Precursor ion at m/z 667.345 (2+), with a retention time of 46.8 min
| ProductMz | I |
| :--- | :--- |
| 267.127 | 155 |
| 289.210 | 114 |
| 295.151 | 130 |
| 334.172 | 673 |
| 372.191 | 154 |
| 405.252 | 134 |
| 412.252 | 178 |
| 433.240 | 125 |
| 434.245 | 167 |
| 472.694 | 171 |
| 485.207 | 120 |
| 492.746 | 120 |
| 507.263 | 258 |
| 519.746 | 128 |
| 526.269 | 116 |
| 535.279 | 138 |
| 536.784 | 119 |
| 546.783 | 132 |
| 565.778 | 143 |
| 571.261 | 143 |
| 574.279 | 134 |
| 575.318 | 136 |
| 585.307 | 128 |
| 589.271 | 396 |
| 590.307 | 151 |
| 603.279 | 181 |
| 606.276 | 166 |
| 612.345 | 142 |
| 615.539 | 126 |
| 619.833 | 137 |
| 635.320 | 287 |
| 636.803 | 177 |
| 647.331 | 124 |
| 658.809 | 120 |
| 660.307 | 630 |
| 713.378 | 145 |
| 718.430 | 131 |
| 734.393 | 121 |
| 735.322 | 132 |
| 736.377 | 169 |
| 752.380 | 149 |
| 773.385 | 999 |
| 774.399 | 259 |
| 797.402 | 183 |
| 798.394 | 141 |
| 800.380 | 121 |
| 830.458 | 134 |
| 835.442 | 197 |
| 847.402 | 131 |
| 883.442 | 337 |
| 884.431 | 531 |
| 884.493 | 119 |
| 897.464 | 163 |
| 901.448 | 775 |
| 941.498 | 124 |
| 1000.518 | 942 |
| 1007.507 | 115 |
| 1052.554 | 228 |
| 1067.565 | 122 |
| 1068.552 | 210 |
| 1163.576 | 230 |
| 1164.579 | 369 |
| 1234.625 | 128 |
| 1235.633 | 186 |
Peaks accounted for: 589.271 -> y5, 660.307 -> y6, 773.385 -> y7, 901.448 -> y8, 1000.518 -> y9, 1163.576 -> y10, 1234.625 -> y11, 334.172 -> b3, 433.240 -> b4, 1067.565 -> b10, 571.261 -> y5-H2O, 883.442 -> y8-H2O, 884.431 -> y8-NH3, 412.252 -> int VQLA, 1235.633 -> y11 isotope
ID: VAYVQLAHGQTF (99%)
Monoisotopic mass: 1332.6826 Da; Protein match: Large ribosomal subunit protein uL23m (MRPL23, Q16540); Neutral mass: 1332.675 Da; Termini: one end was not made by the enzyme

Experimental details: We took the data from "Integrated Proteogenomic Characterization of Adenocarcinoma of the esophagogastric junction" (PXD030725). Sample organism: Homo sapiens. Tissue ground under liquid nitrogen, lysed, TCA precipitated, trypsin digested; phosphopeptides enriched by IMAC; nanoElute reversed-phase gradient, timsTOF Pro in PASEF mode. Sample conditions: material: esophagogastric junction tissue. The proteins had been digested by trypsin.